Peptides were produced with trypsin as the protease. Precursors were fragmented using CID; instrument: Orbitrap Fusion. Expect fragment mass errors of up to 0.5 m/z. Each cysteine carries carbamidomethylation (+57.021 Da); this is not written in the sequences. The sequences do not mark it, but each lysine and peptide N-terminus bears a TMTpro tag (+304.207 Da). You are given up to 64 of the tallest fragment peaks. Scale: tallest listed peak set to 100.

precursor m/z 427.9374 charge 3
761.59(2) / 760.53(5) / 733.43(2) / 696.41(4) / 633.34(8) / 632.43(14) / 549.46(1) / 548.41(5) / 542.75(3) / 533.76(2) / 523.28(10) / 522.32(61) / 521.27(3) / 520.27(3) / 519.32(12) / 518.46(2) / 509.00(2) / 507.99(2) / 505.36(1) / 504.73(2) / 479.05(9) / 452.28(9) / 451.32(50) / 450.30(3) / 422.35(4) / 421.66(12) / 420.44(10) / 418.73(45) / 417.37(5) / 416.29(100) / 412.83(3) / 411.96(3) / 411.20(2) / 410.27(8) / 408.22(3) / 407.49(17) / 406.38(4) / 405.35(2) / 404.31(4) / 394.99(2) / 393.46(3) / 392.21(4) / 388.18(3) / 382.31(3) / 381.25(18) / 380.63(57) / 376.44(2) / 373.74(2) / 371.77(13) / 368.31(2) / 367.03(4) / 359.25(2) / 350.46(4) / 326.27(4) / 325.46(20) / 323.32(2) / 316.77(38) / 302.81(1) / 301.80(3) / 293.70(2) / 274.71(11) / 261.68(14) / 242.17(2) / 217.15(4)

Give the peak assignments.
y2++ 261.68 | b3++ or y4-H2O++ 316.77 | b5-H2O++ 371.77 | b5++ 380.63 | b6-H2O++ 407.49 | b6++ 416.29 | y1+ 451.32 | y1+ isotope 452.28 | b2+ 519.32 | b2+ isotope 520.27 | y2+ 522.32 | y2+ isotope 523.28 | b3+ 632.43 | b3+ isotope 633.34 | b5+ 760.53 | b5+ isotope 761.59

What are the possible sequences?
DVLGAAK
Confidence: 95%